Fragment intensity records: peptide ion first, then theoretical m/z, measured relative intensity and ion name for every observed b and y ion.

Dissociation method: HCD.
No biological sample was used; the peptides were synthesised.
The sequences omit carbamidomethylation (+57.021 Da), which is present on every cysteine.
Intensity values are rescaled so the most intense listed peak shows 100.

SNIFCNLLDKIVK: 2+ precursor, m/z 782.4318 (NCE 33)
202.082 | 100 (b2)
315.166 | 40 (b3)
1249.697 | 33 (y10)
1102.629 | 31 (y9)
625.352 | 18 (y10++)
487.360 | 17 (y4)
147.113 | 16 (y1)
246.181 | 16 (y2)
942.598 | 15 (y8)
715.471 | 12 (y6)
681.894 | 11 (y11++)
602.387 | 10 (y5)
828.555 | 8 (y7)
359.265 | 6 (y3)
462.235 | 6 (b4)
849.392 | 6 (b7)
1318.682 | 6 (b11)
551.818 | 5 (y9++)
1362.781 | 4 (y11)
1077.503 | 3 (b9)
1417.751 | 3 (b12)
603.303 | 2 (b10++)
622.265 | 2 (b5)
736.308 | 2 (b6)
738.916 | 2 (y12++)
962.476 | 2 (b8)
1205.598 | 2 (b10)

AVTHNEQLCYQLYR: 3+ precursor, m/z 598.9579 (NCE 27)
742.388 | 100 (y5)
902.419 | 91 (y6)
780.363 | 73 (b7)
579.325 | 64 (y4)
893.448 | 59 (b8)
451.266 | 41 (y3)
390.685 | 28 (b7++)
451.713 | 26 (y6++)
338.182 | 24 (y2)
447.227 | 19 (b8++)
1015.503 | 18 (y7)
1053.478 | 18 (b9)
171.113 | 17 (b2)
175.119 | 15 (y1)
812.880 | 15 (y12++)
527.243 | 12 (b9++)
508.255 | 10 (y7++)
652.305 | 10 (b6)
762.357 | 7 (y11++)

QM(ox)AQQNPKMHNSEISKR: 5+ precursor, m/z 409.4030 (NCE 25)
442.903 | 100 (y11+++)
663.851 | 38 (y11++)
390.246 | 36 (y3)
417.227 | 33 (y7++)
480.917 | 29 (y12+++)
503.330 | 21 (y4)
523.604 | 21 (y13+++)
175.119 | 19 (y1)
551.277 | 19 (y9++)
566.290 | 18 (y14+++)
252.169 | 16 (y4++)
360.206 | 14 (y6++)
615.325 | 13 (y10++)
632.373 | 13 (y5)
485.757 | 12 (y8++)
589.969 | 8 (y15+++)
303.214 | 7 (y2)
347.138 | 7 (b3)
410.552 | 7 (y10+++)
719.405 | 7 (y6)
324.174 | 6 (y8+++)
514.226 | 6 (b13+++)
316.690 | 5 (y5++)
276.101 | 4 (b2)

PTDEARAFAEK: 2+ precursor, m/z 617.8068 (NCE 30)
1088.501 | 100 (b10)
147.113 | 99 (y1)
1137.553 | 79 (y10)
1036.506 | 75 (y9)
544.754 | 70 (b10++)
959.458 | 59 (b9)
569.280 | 56 (y10++)
199.108 | 48 (b2)
276.155 | 41 (y2)
888.421 | 30 (b8)
921.479 | 29 (y8)
347.193 | 28 (y3)
792.436 | 28 (y7)
461.243 | 27 (y8++)
518.757 | 26 (y9++)
314.135 | 22 (b3)
480.233 | 21 (b9++)
443.177 | 16 (b4)
494.261 | 10 (y4)
741.353 | 8 (b7)
444.714 | 7 (b8++)
514.214 | 7 (b5)
670.315 | 7 (b6)
721.399 | 6 (y6)

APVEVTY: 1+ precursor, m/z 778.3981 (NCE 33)
397.208 | 100 (b4)
169.097 | 54 (b2)
268.166 | 46 (b3)
496.277 | 19 (b5)
283.129 | 12 (y2)
182.081 | 8 (y1)
597.324 | 5 (b6)
382.197 | 2 (y3)

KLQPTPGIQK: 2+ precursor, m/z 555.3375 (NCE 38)
542.330 | 100 (y5)
740.430 | 27 (y7)
370.245 | 24 (b3)
275.171 | 20 (y2)
722.420 | 18 (b7)
147.113 | 14 (y1)
242.186 | 11 (b2)
643.377 | 11 (y6)
445.277 | 8 (y4)
388.255 | 6 (y3)
568.345 | 6 (b5)
835.504 | 6 (b8)
271.668 | 3 (y5++)
981.573 | 3 (y9)
963.562 | 1 (b9)

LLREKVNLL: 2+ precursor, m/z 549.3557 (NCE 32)
483.808 | 100 (b8++)
853.525 | 54 (b7)
492.814 | 47 (y8++)
739.482 | 47 (b6)
427.266 | 46 (b7++)
640.414 | 35 (b5)
245.186 | 31 (y2)
132.102 | 15 (y1)
383.277 | 12 (b3)
512.319 | 12 (b4)
227.175 | 11 (b2)
370.245 | 8 (b6++)
436.272 | 6 (y7++)
871.536 | 6 (y7)
359.229 | 5 (y3)
984.620 | 5 (y8)
966.609 | 4 (b8)
320.711 | 2 (b5++)
586.392 | 2 (y5)
715.435 | 2 (y6)
458.297 | 1 (y4)

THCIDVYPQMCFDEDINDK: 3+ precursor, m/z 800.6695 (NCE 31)
726.324 | 100 (b6)
889.387 | 92 (b7)
995.432 | 46 (y8)
376.183 | 44 (y3)
848.363 | 42 (y7)
1155.462 | 41 (y9)
627.255 | 39 (b5)
147.113 | 38 (y1)
756.311 | 31 (y12++)
1286.503 | 31 (y10)
399.145 | 25 (b3)
489.267 | 25 (y4)
239.114 | 24 (b2)
262.140 | 23 (y2)
733.336 | 23 (y6)
604.294 | 21 (y5)
512.229 | 13 (b4)
1114.499 | 10 (b9)
837.842 | 7 (y13++)

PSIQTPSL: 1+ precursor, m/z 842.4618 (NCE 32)
527.282 | 100 (b5)
316.187 | 88 (y3)
426.235 | 83 (b4)
185.092 | 72 (b2)
298.176 | 66 (b3)
417.234 | 53 (y4)
219.134 | 17 (y2)

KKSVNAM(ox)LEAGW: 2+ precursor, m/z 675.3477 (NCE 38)
205.097 | 100 (y1)
262.119 | 95 (y2)
257.197 | 12 (b2)
628.378 | 10 (b6)
775.413 | 10 (b7)
443.298 | 7 (b4)
333.156 | 6 (y3)
388.210 | 6 (b7++)
557.341 | 6 (b5)
1017.540 | 5 (b9)
888.497 | 4 (b8)
444.752 | 3 (b8++)
509.273 | 3 (b9++)
1088.577 | 3 (b10)
314.692 | 2 (b6++)
344.229 | 2 (b3)
1145.598 | 2 (b11)
462.198 | 1 (y4)

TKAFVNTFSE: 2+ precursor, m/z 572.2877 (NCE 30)
235.092 | 100 (y2)
148.060 | 50 (y1)
762.414 | 28 (b7)
547.324 | 19 (b5)
230.150 | 18 (b2)
909.483 | 15 (b8)
448.255 | 12 (b4)
382.161 | 10 (y3)
661.367 | 9 (b6)
996.515 | 7 (b9)
301.187 | 6 (b3)
381.711 | 6 (b7++)
498.761 | 5 (b9++)
483.209 | 4 (y4)
597.251 | 4 (y5)
331.187 | 2 (b6++)
696.320 | 2 (y6)